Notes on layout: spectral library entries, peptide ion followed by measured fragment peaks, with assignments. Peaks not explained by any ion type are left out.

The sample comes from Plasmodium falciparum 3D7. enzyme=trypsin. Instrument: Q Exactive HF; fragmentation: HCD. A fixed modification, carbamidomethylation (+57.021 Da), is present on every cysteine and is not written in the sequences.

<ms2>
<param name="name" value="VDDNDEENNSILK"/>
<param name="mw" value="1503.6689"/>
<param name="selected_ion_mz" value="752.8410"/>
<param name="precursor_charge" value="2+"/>
<peak_mz>129.1024 130.0859 147.1126 183.1123 187.1072 201.1233 202.0819 215.1031 230.0771 231.0603 241.0814 242.1856 259.0927 260.1967 312.1157 315.1649 330.1298 345.1026 373.2819 427.1512 460.1278 460.3116 542.1697 574.3577 671.2276 671.3711 688.3958 800.4241 817.4462 928.4706 946.4890 1044.4856 1061.5114 1175.5393 1273.5540 1290.5614 1405.5856</peak_mz>
<abundance>91 39 100 12 49 9 14 47 29 22 12 12 25 71 12 12 28 21 16 13 15 38 11 23 12 15 60 14 73 15 44 13 47 20 15 32 32</abundance>
<ion>"y_1-18" "y_1-17" "y_1" "SI-18 internal" "a_2" "SI internal" "NS internal" "b_2" "DN internal" "DD internal" "EE-18 internal" "y_2-18" "EE internal" "y_2" "b_3-18" "NSI internal" "b_3" "DDN internal" "y_3" "b_4-17" "DDND internal" "y_4" "b_5-17" "y_5" "b_6-17" "y_6-17" "y_6" "y_7-17" "y_7" "y_8-18" "y_8" "y_9-17" "y_9" "y_10" "y_11-17" "y_11" "y_12"</ion>
</ms2>
Assignment confidence: 0.99

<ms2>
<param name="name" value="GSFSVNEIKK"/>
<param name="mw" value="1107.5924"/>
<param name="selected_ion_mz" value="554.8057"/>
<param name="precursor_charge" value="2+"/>
<peak_mz>84.0452 84.0815 86.0972 87.0561 102.0555 117.0664 120.0813 129.1027 130.0868 145.0611 147.1131 159.1127 169.0977 187.1081 207.1133 214.1185 216.0996 217.0978 235.1079 242.1859 244.0936 257.1979 264.1341 274.1196 275.2081 283.1419 292.1291 301.1526 343.1636 357.1767 361.1501 365.7291 379.1617 388.2930 409.2431 430.1920 482.7786 517.3387 614.3543 631.3804 730.4478 800.4488 817.4802 964.5468</peak_mz>
<abundance>5 17 26 4 2 9 100 25 10 8 13 4 10 2 15 1 2 2 6 4 10 2 2 9 14 1 2 2 4 6 4 1 2 5 3 10 6 2 1 14 13 2 31 6</abundance>
<ion>"imm E-18" "imm K-17" "imm L/I" "imm N" "imm E" "a_2" "imm F" "y_1-18" "y_1-17" "b_2" "y_1" "SV-28 internal" "SV-18 internal" "SV internal" "SF-28 internal" "VN internal" "NE-28 internal" "SF-18 internal" "SF internal" "IK internal" "NE internal" "y_2-18" "a_3" "b_3-18" "y_2" "SVN-18 internal" "b_3" "SVN internal" "VNE internal" "NEI internal" "b_4-18" "y_6^2" "b_4" "y_3" "y_7^2" "SVNE internal" "y_8^2" "y_4" "y_5-17" "y_5" "y_6" "y_7-17" "y_7" "y_8"</ion>
</ms2>
Assignment confidence: 0.99

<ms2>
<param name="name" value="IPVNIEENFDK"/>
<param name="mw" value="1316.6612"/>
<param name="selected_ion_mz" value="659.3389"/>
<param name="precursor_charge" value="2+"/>
<peak_mz>102.0553 120.0809 129.1023 130.0865 147.1125 183.1492 211.1441 262.1417 310.2113 311.1709 372.1788 396.2605 409.2091 424.2552 523.2524 593.7828 602.8000 652.2943 763.3321 781.3349 894.4185 991.4348 1008.4640 1107.5320 1204.5818</peak_mz>
<abundance>19 61 71 37 56 38 57 23 10 65 26 13 21 20 29 9 26 27 12 45 35 12 100 49 23</abundance>
<ion>"imm E" "imm F" "y_1-18" "y_1-17" "y_1" "a_2" "b_2" "y_2" "b_3" "PVN internal" "IEE internal" "a_4" "y_3" "b_4" "y_4" "y_10-18^2" "y_10^2" "y_5" "y_6-18" "y_6" "y_7" "y_8-17" "y_8" "y_9" "y_10"</ion>
</ms2>
Assignment confidence: 0.99